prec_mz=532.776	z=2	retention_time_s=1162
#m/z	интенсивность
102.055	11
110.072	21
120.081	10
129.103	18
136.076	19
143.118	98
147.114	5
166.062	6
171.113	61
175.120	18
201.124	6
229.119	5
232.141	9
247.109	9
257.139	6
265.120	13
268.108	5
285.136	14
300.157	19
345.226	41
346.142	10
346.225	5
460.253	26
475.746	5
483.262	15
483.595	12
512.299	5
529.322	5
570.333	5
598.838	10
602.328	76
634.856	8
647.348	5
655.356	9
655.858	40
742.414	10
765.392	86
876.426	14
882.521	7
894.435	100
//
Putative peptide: AVEYAADLGR
Posterior probability: 0.99
Alternative assignments: -
Modifications: none | Elemental formula: C46H73N13O16 | Monoisotopic mass: 1063.5298 Da | Bonds covered: 7 of 9 | Protein match: Dihydroorotase (pyrC, Q727F3) | Precursor neutral mass: 1063.537 Da
Annotated peaks: {"y1": 175.120, "y2": 232.141, "y3": 345.226, "y4": 460.253, "y6": 602.328, "y7": 765.392, "y8": 894.435, "b2": 171.113, "b3": 300.157, "y8-H2O": 876.426, "a2": 143.118, "int(VE-CO)": 201.124, "int(VE)": 229.119, "E immonium": 102.055, "Y immonium": 136.076}

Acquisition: Species in the dataset: Nitratidesulfovibrio vulgaris str. Hildenborough and Methanococcus maripaludis S2. Sample conditions: material: whole cells; medium: CCMA medium, anaerobic, 37 °C; time: stationary phase. enzyme=trypsin. Run on Orbitrap Exploris 480, fragmented with HCD.